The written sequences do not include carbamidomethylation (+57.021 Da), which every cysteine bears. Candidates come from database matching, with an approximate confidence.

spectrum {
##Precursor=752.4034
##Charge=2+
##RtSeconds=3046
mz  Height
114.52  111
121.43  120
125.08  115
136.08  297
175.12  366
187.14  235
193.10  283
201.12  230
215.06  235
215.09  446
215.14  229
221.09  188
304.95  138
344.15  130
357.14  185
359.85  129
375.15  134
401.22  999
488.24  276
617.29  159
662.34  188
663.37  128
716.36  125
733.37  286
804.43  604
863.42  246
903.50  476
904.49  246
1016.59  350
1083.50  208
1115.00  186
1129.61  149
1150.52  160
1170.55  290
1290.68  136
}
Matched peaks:
175.12 → y1
187.14 → a2
215.14 → b2
375.15 → TDSA internal
488.24 → b5
662.34 → y6
716.36 → y7-NH3
733.37 → y7
804.43 → y8
903.50 → y9
1016.59 → y10
Assignment: ITDSALVAAATLSDR, firm, 99%
Mods: none
Molecular formula: C63H110N18O24
Matched intensity: 37%
Cleavages seen: 7 of 14
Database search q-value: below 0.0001
From protein: Chaperone protein ClpB (clpB, P9WPD1)
Protein positions: 366-380
Taxon: Mycobacterium tuberculosis
Measured neutral mass: 1502.792 Da
Order taken from the database: I1-T2, D3-A5, A10-D14

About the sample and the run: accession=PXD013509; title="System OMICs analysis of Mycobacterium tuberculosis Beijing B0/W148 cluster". Sample from Mycobacterium tuberculosis. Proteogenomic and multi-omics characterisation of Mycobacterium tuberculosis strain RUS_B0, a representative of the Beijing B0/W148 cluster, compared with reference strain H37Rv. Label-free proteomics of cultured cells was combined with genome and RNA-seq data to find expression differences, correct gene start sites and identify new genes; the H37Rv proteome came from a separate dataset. Sample conditions: material: cells; medium: Middlebrook 7H9 with OADC; extract: whole-cell lysate, in-gel trypsin digest. Protease: trypsin. Acquisition was done on Q Exactive.